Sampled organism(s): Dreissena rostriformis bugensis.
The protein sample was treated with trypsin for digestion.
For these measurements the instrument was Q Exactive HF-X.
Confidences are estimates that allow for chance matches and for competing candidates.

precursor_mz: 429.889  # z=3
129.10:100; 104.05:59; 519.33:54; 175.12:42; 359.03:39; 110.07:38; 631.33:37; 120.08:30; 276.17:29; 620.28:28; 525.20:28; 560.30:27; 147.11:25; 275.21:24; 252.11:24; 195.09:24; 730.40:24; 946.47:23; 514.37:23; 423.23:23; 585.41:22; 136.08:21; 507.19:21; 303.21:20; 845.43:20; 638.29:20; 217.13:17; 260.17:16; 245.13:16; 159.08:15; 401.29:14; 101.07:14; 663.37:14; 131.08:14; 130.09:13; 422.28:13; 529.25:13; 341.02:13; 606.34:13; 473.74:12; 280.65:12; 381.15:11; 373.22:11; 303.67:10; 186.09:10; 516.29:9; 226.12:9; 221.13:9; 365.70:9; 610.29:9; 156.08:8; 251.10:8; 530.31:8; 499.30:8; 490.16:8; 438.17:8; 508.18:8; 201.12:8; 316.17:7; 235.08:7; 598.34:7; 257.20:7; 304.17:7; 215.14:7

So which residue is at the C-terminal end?
Lysine (K).

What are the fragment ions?
y1 147.11; y2 275.21; y3 422.28; y4 519.33; y4^2+ 260.17; b2 252.11; b3 381.15; b4 438.17; b5 525.20; b6 638.29; y1-18 129.10; y1-17 130.09; y2-18 257.20; b2-17 235.08; b5-18 507.19; b5-17 508.18; b6-18 620.28; a6 610.29; internal-PFK 373.22; imm(M) 104.05; imm(H) 110.07; imm(F) 120.08

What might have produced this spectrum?
NHEGSLMPFKK (confidence 99%)

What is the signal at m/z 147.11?
The ion observed at m/z 147.11 is y1. It represents the last residue (K), charge 1+.

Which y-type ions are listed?
y1, y2, y3 and y4.

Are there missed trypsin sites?
Number missed: 1, directly after K10.

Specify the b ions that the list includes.
b2, b3, b4, b5 and b6.